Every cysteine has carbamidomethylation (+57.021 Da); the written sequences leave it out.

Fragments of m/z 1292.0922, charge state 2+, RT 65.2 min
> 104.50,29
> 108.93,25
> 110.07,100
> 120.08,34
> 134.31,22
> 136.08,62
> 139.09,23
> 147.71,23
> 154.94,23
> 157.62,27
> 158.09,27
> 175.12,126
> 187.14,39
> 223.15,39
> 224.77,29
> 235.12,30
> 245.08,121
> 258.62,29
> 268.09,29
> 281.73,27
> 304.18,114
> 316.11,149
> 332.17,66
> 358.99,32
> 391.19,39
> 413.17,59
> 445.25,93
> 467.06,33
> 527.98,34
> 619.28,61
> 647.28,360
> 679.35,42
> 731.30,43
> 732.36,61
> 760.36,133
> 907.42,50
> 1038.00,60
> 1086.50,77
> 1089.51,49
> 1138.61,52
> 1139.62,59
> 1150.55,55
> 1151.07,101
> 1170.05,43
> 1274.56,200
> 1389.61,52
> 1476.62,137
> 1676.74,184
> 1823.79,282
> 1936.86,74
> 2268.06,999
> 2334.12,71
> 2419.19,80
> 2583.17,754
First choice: [+27.9949]-SEAPPHIFSISDNAYQYMLTDR, 90%
Precursor mass error: -1.9 ppm | Cleavages seen: 12 of 21
Fragment annotation:
2268.06 → y19
2583.17 → precursor
647.28 → b6
1823.79 → y15
1274.56 → y10
1676.74 → y14
316.11 → b3
1476.62 → y12
760.36 → b7
175.12 → y1
245.08 → b2
110.07 → Imm-H
445.25 → internal PPHI
1936.86 → y16
332.17 → internal PPH
136.08 → Imm-Y
732.36 → a7
619.28 → a6
413.17 → b4
1389.61 → y11
907.42 → b8
1089.51 → y8
1170.05 → y20^2
679.35 → internal PPHIFS
391.19 → y3
120.08 → Imm-F
235.12 → internal PH
158.09 → y1-NH3

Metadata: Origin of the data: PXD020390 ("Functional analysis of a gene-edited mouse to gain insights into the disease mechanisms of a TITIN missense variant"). This sample is of Mus musculus origin. Experimental condition: material: heart. Digestion protease: trypsin. Data acquired on Q Exactive.